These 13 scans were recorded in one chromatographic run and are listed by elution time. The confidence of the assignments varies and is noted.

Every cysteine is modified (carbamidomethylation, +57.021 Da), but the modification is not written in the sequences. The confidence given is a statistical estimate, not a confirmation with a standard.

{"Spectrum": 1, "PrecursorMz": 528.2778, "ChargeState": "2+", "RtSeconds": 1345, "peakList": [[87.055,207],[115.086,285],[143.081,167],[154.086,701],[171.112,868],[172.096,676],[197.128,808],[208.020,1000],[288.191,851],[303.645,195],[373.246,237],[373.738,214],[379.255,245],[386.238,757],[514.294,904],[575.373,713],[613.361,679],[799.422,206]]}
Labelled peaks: y4 386.24; y6 +GA 514.29; y7 +V 613.36; y9 +GE 799.42; b2 +AA 143.08; a2 115.09; immonium N 87.06
Plausible peptides: {"AANGEVGAPAAK": "90%"}
Mods: none | Theoretical neutral mass: 1054.5407 Da | Protein's organism: Amycolatopsis mediterranei

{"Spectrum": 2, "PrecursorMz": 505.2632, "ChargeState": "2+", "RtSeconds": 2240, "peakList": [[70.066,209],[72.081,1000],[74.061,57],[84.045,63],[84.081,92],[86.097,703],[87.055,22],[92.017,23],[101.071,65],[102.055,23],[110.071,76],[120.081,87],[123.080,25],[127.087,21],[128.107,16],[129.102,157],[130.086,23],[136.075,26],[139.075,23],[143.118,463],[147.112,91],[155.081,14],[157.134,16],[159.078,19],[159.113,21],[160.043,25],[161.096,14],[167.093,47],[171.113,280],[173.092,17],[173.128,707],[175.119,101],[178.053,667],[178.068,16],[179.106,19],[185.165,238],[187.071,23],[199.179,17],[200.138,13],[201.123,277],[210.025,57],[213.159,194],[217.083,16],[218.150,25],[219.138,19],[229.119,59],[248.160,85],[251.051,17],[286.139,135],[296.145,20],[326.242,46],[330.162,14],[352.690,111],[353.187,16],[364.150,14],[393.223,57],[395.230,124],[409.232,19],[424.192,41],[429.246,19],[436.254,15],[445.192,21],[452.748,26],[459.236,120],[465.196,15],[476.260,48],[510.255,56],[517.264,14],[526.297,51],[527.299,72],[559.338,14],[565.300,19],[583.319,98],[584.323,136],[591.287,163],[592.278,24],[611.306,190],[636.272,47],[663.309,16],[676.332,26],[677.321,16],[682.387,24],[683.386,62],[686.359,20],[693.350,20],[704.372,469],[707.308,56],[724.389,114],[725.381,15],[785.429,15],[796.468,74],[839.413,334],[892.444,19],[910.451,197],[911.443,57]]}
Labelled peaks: y1 +K 147.11; y2 +T 248.16; y3 +F 395.23; y4 +D 510.26; y5 +T 611.31; y6 +I 724.39; y7 +D 839.41; y8 +A 910.45; b2 +VA 171.11; b3 +D 286.14; y1-H2O 129.10; y1-NH3 130.09; y8-H2O 892.44; a2 143.12; int. AD-CO 159.08; int. AD 187.07; int. DI-CO 201.12; int. TD 217.08; int. DI 229.12; int. TDF 364.15; int. DITD 445.19; int. TDFT 465.20; immonium V 72.08; immonium T 74.06; immonium K-NH3 84.08; immonium L/I 86.10; immonium F 120.08
Plausible peptides: {"VADITDFTK": "99%"}
Mods: none | Theoretical neutral mass: 1008.5128 Da | Protein's organism: Amycolatopsis mediterranei
Probably mixed in: LVLVGPPGAGK [z=2] - b2 213.16; b3 326.24; y5 429.25; y6 526.30; y7 583.32; y8 682.39

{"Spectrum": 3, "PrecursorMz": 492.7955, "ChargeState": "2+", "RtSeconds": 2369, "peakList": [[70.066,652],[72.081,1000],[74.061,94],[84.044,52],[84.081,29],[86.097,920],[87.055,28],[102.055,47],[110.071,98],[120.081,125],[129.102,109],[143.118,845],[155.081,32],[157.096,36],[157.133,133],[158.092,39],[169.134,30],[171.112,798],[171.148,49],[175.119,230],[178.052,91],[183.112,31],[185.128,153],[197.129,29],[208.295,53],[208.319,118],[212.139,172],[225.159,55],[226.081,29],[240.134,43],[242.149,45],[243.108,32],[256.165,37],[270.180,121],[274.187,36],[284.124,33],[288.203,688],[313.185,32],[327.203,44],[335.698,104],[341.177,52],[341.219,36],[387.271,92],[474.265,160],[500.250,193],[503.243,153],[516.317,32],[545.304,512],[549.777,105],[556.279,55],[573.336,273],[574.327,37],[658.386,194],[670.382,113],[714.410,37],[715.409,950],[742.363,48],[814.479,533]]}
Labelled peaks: y1 +R 175.12; y2 +L 288.20; y4 +AD 474.27; y5 +A 545.30; y6 +L 658.39; y7 +G 715.41; y8 +V 814.48; b2 +AV 171.11; b3 +V 270.18; b4 +G 327.20; y1-NH3 158.09; a2 143.12; int. VG-CO 129.10; int. VG 157.10; int. LA-CO 157.13; int. LA 185.13; int. GLA 242.15; int. VVG 256.17; int. GLAA 313.19; int. VGLA 341.22; immonium V 72.08; immonium L/I 86.10
Plausible peptides: {"AVVGLAADLR": "99%"}
Mods: none | Theoretical neutral mass: 983.5764 Da | Protein's organism: Amycolatopsis mediterranei

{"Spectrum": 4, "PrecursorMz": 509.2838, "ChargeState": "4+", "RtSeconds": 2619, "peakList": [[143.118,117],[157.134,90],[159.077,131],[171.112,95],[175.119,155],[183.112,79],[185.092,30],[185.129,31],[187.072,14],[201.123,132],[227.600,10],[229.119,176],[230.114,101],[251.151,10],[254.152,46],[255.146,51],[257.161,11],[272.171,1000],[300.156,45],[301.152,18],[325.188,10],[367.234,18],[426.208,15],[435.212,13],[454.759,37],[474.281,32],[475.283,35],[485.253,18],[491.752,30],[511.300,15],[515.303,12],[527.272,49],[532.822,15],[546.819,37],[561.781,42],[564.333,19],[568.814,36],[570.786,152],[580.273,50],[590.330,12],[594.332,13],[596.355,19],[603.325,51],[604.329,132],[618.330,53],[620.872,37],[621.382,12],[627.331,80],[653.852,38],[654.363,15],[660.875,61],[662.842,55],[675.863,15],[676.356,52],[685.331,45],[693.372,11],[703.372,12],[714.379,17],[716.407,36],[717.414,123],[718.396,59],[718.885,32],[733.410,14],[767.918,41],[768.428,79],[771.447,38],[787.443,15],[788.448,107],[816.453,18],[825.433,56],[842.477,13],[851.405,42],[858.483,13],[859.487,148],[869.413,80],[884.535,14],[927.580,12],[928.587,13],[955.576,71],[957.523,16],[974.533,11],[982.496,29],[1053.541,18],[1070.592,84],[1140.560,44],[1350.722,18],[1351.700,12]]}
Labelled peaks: y1 +R 175.12; y2 +P 272.17; y6 714.38; b2 +LD 229.12; b3 +A 300.16; b10 1070.59; b12++ +LH 660.88; y2-NH3 255.15; a2 201.12
Plausible peptides: {"LDAIYGRPIALHVEVDPR": "90%"}
Mods: none | Theoretical neutral mass: 2033.1058 Da | Protein's organism: Amycolatopsis mediterranei

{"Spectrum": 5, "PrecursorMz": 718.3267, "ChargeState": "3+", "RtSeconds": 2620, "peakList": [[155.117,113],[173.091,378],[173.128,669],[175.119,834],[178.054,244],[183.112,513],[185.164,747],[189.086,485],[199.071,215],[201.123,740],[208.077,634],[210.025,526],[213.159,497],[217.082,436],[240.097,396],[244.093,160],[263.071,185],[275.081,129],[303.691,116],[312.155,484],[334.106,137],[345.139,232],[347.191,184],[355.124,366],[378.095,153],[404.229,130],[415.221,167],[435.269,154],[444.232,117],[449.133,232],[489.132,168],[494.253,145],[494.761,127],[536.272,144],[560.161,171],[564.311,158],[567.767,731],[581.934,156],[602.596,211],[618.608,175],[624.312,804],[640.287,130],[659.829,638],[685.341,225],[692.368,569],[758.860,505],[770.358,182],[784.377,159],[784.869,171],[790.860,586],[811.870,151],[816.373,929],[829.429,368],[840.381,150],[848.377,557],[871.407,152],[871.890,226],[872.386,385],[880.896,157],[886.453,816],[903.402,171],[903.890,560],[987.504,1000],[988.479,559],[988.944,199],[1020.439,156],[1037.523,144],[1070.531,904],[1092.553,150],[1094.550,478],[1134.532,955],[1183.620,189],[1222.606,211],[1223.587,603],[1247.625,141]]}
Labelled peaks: y1 +R 175.12; y3 +FI 435.27; y4 +E 564.31; y5 +Q 692.37; y6 +H 829.43; y6++ 415.22; y7 +G 886.45; y8 +T 987.50; y8++ 494.25; y9 +M[Oxidation] 1134.53; y9++ 567.77; y10 +I 1247.63; y10++ 624.31; y11++ +A 659.83; y13++ +M[Oxidation]D 790.86; y14++ +D 848.38; y17++ +SEQ 1020.44; b2 +LS 201.12; y9-CH4SO 1070.53; y10-CH4SO 1183.62; y13-CH4SO++ 758.86; y14-CH4SO++ 816.37; y15-H2O++ 903.40; y15-NH3++ 903.89; b2-H2O 183.11; b3-H2O 312.16; a2 173.13; int. SE-CO 189.09; int. SE-H2O 199.07; int. SE 217.08; int. QD 244.09; int. DM[Oxidation] 263.07; int. M[Oxidation]DA 334.11; int. SEQ 345.14; int. DM[Oxidation]D 378.10; int. DM[Oxidation]DA 449.13
Plausible peptides: {"LSEQDM[Oxidation]DAIM[Oxidation]TGHQEFIR": "99%"}
Mods: oxidation on M6 and oxidation on M10 | Theoretical neutral mass: 2151.9565 Da | Protein's organism: Amycolatopsis mediterranei

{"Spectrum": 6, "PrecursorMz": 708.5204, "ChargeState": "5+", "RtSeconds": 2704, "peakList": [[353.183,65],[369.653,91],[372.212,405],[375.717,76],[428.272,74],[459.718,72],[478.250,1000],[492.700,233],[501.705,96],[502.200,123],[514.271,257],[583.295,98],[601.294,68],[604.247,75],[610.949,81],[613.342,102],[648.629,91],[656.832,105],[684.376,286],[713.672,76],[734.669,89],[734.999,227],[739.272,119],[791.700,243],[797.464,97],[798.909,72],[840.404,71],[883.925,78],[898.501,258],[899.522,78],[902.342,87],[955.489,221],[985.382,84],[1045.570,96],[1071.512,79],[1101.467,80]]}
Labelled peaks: y3 +RPR 428.27; y6++ +SID 372.21; y8 +PD 955.49; y8++ 478.25; y11++ +EID 656.83; y15+++ 610.95; y18+++ +NEQ 734.67; y21+++ +FGL 840.40; y10-H2O++ 583.30; b7-NH3 739.27; b7-H2O++ 369.65; b8-NH3 902.34; b9-H2O++ 501.71; b9-NH3++ 502.20; b11-NH3++ 604.25; y18+++ 13C 735.00
Plausible peptides: {"QFDGHGNYTFGLNEQSM[Oxidation]FHEIDPDSIDRPR": "60%"}

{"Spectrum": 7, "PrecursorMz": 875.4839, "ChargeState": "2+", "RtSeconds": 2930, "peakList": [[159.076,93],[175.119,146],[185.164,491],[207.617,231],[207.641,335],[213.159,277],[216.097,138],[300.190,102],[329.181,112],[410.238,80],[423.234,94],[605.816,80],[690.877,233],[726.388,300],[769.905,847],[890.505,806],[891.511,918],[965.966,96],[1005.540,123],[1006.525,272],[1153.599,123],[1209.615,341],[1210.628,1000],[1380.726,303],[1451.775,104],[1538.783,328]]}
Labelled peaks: y1 +R 175.12; y3 +TF 423.23; y7 890.51; y8 +D 1005.54; y10 +GF 1209.62; b2 +LV 213.16; b3 +S 300.19; b5-H2O 410.24; a2 185.16; int. SAG 216.10; int. SAGL 329.18; y7 13C 891.51
Plausible peptides: {"LVSAGLGFDPEKITFR": "90%"}
Mods: none | Theoretical neutral mass: 1748.9461 Da | Protein's organism: Amycolatopsis mediterranei

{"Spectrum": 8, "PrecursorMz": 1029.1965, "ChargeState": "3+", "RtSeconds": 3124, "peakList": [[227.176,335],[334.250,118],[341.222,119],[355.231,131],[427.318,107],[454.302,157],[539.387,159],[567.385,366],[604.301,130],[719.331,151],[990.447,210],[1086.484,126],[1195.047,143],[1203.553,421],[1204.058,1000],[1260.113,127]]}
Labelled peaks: y5 604.30; y6 +D 719.33; y9 +GVD 990.45; y22++ 1203.55; b2 +LL 227.18; b5 +VAG 454.30; b6 +L 567.39; y22-NH3++ 1195.05; a6 539.39; int. AGLI 355.23; y22++ 13C 1204.06
Plausible peptides: {"LLVAGLIPHGADWHQVSSTLGVDDVSENR": "90%"}
Mods: none | Theoretical neutral mass: 3084.5629 Da | Protein's organism: Amycolatopsis mediterranei

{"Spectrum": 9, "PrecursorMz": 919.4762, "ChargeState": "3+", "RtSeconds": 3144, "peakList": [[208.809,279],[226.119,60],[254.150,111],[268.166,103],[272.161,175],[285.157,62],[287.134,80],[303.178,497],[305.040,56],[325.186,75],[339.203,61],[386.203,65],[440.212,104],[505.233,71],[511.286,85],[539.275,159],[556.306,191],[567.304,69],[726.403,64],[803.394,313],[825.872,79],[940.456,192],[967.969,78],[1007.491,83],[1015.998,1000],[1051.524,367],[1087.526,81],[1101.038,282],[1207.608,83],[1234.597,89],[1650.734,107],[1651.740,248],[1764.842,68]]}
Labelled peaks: y2 +QR 303.18; y4 +SD 505.23; y7 +GQL 803.39; y8 +H 940.46; y9 +F 1087.53; y10 +F 1234.60; y14 1650.73; y14++ 825.87; y18++ 1016.00; y19++ +A 1051.52; y20++ +V 1101.04; y22++ +NV 1207.61; b3 +GIT 272.16; b6 +ANV 556.31; b8 +VA 726.40; y18-NH3++ 1007.49; b3-H2O 254.15; b4-H2O 325.19; b5-NH3 440.21; b6-NH3 539.28; int. APG 226.12; int. VAP 268.17; int. ANV 285.16; int. TAN 287.13; int. APGL 339.20; int. TANV 386.20
Plausible peptides: {"GITANVVAPGLIGETEFFHGQLSDQR": "90%"}
Mods: none | Theoretical neutral mass: 2755.3929 Da | Protein's organism: Amycolatopsis mediterranei

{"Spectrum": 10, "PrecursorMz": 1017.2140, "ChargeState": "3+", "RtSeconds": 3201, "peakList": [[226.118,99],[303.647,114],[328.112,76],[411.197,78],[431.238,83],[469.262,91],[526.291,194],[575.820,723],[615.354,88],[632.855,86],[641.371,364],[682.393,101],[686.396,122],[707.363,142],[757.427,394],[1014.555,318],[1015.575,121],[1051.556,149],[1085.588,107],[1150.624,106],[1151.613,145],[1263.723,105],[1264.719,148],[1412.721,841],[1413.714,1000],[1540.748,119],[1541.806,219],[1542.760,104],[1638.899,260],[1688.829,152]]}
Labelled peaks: y5 431.24; y7 +AI 615.35; y8 +A 686.40; y9 +A 757.43; y12 +GSI 1014.56; y13 +A 1085.59; y16 +PDD 1412.72; y18 +GA 1540.75; b6 641.37; b9++ +PQA 469.26; b10 +N 1051.56; b10++ 526.29; b11 +V 1150.62; b11++ 575.82; b12 +I 1263.72; int. PQ 226.12; int. PDD 328.11; int. ANPQ 411.20; b12 13C 1264.72; y16 13C 1413.71
Plausible peptides: {"RLVSANPQANVIVFGAPDDAGSIAAAIAGGAR": "90%"}
Mods: none | Theoretical neutral mass: 3048.6105 Da | Protein's organism: Amycolatopsis mediterranei

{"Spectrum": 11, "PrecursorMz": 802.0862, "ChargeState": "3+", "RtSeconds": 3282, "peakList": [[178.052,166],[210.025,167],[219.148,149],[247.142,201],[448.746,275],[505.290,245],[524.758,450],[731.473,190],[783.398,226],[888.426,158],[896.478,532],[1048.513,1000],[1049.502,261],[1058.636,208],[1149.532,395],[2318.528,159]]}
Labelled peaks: y9 1048.51; y9++ 524.76; b8 783.40; b9 +I 896.48; b9++ 448.75; b10++ +L 505.29; int. VF-CO 219.15; int. VF 247.14
Plausible peptides: {"QSAKPDGVILVFTPGEWDAFVK": "60%"}

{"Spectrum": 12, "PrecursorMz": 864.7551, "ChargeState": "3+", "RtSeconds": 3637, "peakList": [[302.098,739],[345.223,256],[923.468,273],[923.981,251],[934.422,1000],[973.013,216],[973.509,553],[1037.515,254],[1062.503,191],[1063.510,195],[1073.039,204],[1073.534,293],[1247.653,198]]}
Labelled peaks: y3 +AVR 345.22; y8 934.42; y9 +K 1062.50; b3 +ADD 302.10; y9 13C 1063.51
Plausible peptides: {"ADDFAEVADVIAEALKPDFDDAVR": "60%"}

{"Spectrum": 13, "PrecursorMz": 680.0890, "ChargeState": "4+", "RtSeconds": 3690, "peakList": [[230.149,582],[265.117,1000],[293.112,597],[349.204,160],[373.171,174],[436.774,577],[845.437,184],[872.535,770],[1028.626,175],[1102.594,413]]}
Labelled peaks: y3 +TTK 349.20; y8 872.54; y8++ 436.77; y10 +GV 1028.63; b2 +YE 293.11; y2-H2O 230.15; a2 265.12
Plausible peptides: {"YEETDGEVGHEWKEGVPTLVLTTK": "60%"}

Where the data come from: The sample is from Amycolatopsis mediterranei S699. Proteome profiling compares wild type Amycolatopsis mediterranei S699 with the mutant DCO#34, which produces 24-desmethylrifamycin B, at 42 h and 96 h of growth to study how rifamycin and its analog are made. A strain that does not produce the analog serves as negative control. Conditions of this sample: material: cells. The digestion used trypsin. The instrument in this experiment was Q Exactive.